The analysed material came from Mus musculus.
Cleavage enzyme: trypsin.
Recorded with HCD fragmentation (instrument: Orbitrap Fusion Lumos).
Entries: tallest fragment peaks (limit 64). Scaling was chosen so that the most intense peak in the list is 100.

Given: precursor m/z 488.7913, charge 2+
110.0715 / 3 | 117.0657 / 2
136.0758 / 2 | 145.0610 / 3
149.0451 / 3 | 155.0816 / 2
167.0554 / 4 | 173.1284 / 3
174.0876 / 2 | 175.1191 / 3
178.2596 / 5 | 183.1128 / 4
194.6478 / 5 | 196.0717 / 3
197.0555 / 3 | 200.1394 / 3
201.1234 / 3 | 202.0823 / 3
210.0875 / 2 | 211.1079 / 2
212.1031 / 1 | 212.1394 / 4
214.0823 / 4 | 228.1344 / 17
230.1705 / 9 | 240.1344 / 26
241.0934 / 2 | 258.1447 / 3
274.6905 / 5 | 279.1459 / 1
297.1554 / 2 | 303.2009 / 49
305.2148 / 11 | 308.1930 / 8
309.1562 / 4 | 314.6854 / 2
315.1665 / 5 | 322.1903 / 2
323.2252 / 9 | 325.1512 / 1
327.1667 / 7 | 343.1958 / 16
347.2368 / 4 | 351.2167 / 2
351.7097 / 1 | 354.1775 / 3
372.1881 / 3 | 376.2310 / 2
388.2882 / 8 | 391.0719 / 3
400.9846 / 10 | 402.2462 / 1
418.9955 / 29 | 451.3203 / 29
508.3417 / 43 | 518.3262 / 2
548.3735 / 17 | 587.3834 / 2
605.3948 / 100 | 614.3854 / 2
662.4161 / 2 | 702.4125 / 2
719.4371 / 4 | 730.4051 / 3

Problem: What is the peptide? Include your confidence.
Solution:
1. GSLNPGK[TMTpro] [high]

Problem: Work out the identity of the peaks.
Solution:
117.0657 → a2
145.0610 → b2
155.0816 → internal PG
173.1284 → internal SL-CO
183.1128 → internal SL-H2O
200.1394 → internal LN-CO
201.1234 → internal SL
212.1031 → internal NP
228.1344 → internal LN
240.1344 → b3-H2O
258.1447 → b3
297.1554 → internal SLN-H2O
305.2148 → tag ion
315.1665 → internal SLN
351.7097 → y4-NH3^2
354.1775 → b4-H2O
372.1881 → b4
451.3203 → y1
508.3417 → y2
587.3834 → y3-H2O
605.3948 → y3
702.4125 → y4-NH3
719.4371 → y4

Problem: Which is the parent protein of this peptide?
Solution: Hexokinase HKDC1 (Hkdc1, Q91W97), residues 284 to 290; it is shared, with other genes numbering 2.

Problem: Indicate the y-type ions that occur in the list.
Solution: y1, y2, y3 and y4.

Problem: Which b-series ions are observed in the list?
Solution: b2, b3 and b4.

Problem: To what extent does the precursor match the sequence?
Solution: The calculated value is m/z 488.7910, and the resulting error is +0.7 ppm.